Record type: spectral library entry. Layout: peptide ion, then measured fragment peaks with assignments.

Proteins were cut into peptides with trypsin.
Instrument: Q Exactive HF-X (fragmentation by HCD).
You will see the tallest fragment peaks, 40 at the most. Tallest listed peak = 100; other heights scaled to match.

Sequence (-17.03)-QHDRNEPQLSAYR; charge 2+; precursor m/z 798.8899
617.329:100 = y(10)^2,
385.094:70,
834.458:64 = y(7),
790.380:59 = precursor-NH3^2,
175.121:50 = y(1),
763.323:49 = b(6),
781.408:42,
780.341:41,
789.887:28 = precursor-H2O^2,
1038.547:24,
210.028:24,
300.936:21,
1422.653:19 = b(12),
782.383:16,
1212.583:15,
321.161:14 = y(2)-NH3,
301.192:14,
178.056:13,
781.870:12,
449.215:11,
1259.599:11 = b(11),
494.723:10 = b(8)^2,
777.880:10,
1077.555:9 = y(9),
468.218:9,
686.361:9,
129.104:8,
496.256:8 = y(4),
417.263:8,
217.744:8,
448.214:8,
409.223:7 = y(3),
112.089:7 = immonium R-NH3,
136.078:7 = immonium Y,
621.297:7 = b(11)-H2O^2,
634.264:6 = b(5),
963.509:6 = y(8),
212.106:6,
520.237:6 = b(4),
617.433:6
Match probability: 0.99

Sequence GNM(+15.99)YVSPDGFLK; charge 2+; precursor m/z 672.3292
763.409:100 = y(7),
120.083:69 = immonium F,
129.104:57 = y(1)-H2O,
862.478:54 = y(8),
319.111:52 = b(3),
662.883:47,
676.375:45 = y(6),
221.131:44,
1025.543:41 = y(9),
796.431:41,
1097.563:39,
902.460:36,
197.131:35,
607.328:33,
574.328:33,
147.115:33 = y(1),
229.097:32,
228.137:32,
169.136:30,
136.077:29 = immonium Y,
249.127:28,
215.142:28,
774.445:27,
744.401:27,
175.121:26,
176.109:25,
582.296:25,
894.906:24,
862.904:24,
464.293:23 = y(4),
1015.541:23,
298.117:23,
1324.754:23,
437.154:22,
302.084:21 = b(3)-NH3,
557.318:20,
663.401:20,
260.200:20 = y(2),
212.069:20,
172.074:18 = b(2)
Match probability: 0.99